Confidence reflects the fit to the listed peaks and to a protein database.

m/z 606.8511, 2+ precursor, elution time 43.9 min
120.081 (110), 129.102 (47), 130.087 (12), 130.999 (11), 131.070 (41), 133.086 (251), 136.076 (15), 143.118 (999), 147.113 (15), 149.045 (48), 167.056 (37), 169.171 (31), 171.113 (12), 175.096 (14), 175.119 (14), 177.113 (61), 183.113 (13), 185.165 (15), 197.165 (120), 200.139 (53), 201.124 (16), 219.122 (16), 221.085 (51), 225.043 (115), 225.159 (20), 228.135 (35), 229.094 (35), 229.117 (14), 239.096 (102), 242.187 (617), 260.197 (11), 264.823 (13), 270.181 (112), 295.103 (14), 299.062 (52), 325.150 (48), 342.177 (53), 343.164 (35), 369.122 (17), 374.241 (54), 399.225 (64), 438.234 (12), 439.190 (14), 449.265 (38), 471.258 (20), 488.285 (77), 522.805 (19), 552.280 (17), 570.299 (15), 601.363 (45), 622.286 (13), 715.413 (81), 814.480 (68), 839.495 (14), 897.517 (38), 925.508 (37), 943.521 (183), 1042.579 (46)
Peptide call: [Carbamidomethyl]-LVEVNLNNIK
Posterior probability: 0.90
Competing matches: -
Modified residues: carbamidomethylation on the N-terminus; Molecular formula: C53H93N15O17; Theoretical neutral mass: 1211.6874 Da; Cleavages seen: 9 of 9; Protein: Tropomodulin-3 (Tmod3, Q9JHJ0); Location: 200-209; Taxon: Mus musculus; Observed mass: 1211.688 Da
Ion assignments: [(129.102, "y1-H2O"), (130.087, "y1-NH3"), (143.118, "a1"), (147.113, "y1"), (171.113, "b1"), (200.139, "NL-CO internal"), (201.124, "VE-CO internal"), (228.135, "NL internal"), (229.094, "NN internal"), (229.117, "VE internal"), (242.187, "a2"), (260.197, "y2"), (270.181, "b2"), (325.150, "EVN-H2O internal"), (342.177, "NLN internal"), (343.164, "EVN internal"), (374.241, "y3"), (399.225, "b3"), (471.258, "y4-NH3"), (488.285, "y4"), (601.363, "y5"), (715.413, "y6"), (814.480, "y7"), (925.508, "y8-H2O"), (943.521, "y8")]

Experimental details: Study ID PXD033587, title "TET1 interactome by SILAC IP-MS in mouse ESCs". The sample under study is from Mus musculus. Recorded for this sample: material: embryonic stem cells; silac mix: Tet1 FLAG IP (light) vs empty vector IP (heavy). The proteins underwent trypsin digestion. Fragmentation was carried out by HCD, with LTQ Orbitrap Velos as the instrument.